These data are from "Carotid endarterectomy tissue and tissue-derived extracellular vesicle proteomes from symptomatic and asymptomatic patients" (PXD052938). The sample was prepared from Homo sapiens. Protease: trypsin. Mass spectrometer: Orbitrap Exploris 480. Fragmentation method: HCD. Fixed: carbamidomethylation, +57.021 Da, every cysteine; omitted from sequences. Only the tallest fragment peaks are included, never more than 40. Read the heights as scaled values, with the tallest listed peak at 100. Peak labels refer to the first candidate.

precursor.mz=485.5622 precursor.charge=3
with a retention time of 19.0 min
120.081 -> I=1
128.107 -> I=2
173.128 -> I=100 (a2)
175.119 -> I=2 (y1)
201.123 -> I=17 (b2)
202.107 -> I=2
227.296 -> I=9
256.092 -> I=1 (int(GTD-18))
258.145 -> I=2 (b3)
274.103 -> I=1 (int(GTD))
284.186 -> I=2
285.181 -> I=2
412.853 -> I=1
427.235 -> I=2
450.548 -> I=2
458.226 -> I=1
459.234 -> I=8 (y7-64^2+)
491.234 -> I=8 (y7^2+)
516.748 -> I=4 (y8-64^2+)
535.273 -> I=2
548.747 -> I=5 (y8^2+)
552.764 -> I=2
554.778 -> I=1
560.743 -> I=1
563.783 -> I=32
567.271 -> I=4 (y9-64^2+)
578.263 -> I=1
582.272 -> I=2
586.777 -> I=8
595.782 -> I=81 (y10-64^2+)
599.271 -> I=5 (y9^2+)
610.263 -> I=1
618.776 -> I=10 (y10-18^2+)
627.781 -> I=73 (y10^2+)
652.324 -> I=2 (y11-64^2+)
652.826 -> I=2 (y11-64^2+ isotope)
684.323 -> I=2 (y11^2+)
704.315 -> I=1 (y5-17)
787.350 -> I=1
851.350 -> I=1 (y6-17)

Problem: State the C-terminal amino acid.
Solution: It is arginine (R).

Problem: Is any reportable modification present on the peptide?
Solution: Yes; oxidation on M7 and oxidation on M10.

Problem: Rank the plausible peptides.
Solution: SLGTDLM[Oxidation]NEM[Oxidation]RR
ID confidence: 99%
Also possible: -

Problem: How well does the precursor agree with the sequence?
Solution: m/z (calc) = 485.5624; error = -0.4 ppm.

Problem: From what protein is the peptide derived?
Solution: Integrin beta-1 (ITGB1, P05556), residues 164 to 175.